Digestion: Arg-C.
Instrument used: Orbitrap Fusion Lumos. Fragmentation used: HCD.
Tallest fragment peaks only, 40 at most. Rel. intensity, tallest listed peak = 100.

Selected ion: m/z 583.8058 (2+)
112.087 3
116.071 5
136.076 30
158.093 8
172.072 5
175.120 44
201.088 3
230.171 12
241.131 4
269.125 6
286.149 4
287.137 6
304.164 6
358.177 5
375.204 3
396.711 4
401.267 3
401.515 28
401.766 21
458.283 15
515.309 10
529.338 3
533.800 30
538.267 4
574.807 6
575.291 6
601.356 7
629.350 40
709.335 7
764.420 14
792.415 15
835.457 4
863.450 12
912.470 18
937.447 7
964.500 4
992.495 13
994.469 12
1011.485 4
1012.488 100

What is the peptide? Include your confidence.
{"(+229.16)-K(+100.02)GNYAER": "probable"}

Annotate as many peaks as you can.
175.12 [y1] | 304.16 [y2] | 375.20 [y3] | 538.27 [y4] | 709.34 [y6] | 458.28 [b1] | 515.31 [b2] | 629.35 [b3] | 792.42 [b4] | 396.71 [b4²⁺] | 863.45 [b5] | 992.50 [b6] | 158.09 [y1-NH3] | 286.15 [y2-H2O] | 287.14 [y2-NH3] | 358.18 [y3-NH3] | 601.36 [a3] | 764.42 [a4] | 835.46 [a5] | 964.50 [a6] | 574.81 [parent-H2O²⁺] | 575.29 [parent-NH3²⁺] | 172.07 [internal GN] | 201.09 [internal AE] | 112.09 [R-NH3 immonium] | 136.08 [Y immonium] | 230.17 [whole tag]